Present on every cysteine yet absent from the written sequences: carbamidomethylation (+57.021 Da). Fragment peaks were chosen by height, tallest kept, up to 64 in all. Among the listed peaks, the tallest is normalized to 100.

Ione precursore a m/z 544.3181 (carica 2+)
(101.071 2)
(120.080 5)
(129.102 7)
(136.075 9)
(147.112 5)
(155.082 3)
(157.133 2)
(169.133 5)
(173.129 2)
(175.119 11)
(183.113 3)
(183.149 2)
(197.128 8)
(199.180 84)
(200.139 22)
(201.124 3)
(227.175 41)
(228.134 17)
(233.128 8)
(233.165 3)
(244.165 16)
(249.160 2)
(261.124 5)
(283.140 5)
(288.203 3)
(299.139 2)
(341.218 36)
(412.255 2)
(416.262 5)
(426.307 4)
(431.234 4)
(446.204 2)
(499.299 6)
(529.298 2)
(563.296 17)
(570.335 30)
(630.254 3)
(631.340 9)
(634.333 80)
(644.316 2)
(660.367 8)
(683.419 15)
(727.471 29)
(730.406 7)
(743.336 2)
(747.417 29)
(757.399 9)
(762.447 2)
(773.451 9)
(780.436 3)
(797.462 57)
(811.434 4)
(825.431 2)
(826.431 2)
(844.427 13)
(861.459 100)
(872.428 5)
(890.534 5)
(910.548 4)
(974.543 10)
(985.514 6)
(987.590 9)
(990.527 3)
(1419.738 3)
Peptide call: LLNIAM[Oxidation]QLR [99%]
Monoisotopic mass: 1086.6220 Da; Mass error: -0.3 ppm; Bond coverage: 8 of 8; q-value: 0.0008; Order taken from the database: none
Peak identities: 101.071 [Q immonium], 175.119 [y(1)], 199.180 [a(2)], 200.139 [LN-CO internal], 227.175 [b(2)], 228.134 [LN internal], 288.203 [y(2)], 341.218 [b(3)], 412.255 [LNIA internal], 416.262 [y(3)], 431.234 [y(7) 2+], 446.204 [NIAM[Oxidation] internal], 499.299 [y(4)-CH4SO], 563.296 [y(4)], 570.335 [y(5)-CH4SO], 634.333 [y(5)], 683.419 [y(6)-CH4SO], 747.417 [y(6)], 797.462 [y(7)-CH4SO], 844.427 [y(7)-NH3], 861.459 [y(7)], 910.548 [y(8)-CH4SO], 974.543 [y(8)]

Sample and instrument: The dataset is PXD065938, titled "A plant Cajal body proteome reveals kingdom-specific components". The sample analysed here came from Nicotiana benthamiana. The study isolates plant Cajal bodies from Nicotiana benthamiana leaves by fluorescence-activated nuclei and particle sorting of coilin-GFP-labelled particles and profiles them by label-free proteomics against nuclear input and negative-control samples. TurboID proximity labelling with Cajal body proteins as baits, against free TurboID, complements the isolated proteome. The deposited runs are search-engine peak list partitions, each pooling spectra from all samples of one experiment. Conditions of this sample: material: leaf nuclear fractions and isolated Cajal bodies; extract: fluorescence-activated sorted nuclei and particles, crosslink reversed; method: label-free, Orbitrap Exploris 480, top20 HCD; pooled peak list. The digest was prepared with trypsin. Fragment peaks have been charge-reduced to 1+ wherever their charge could be determined.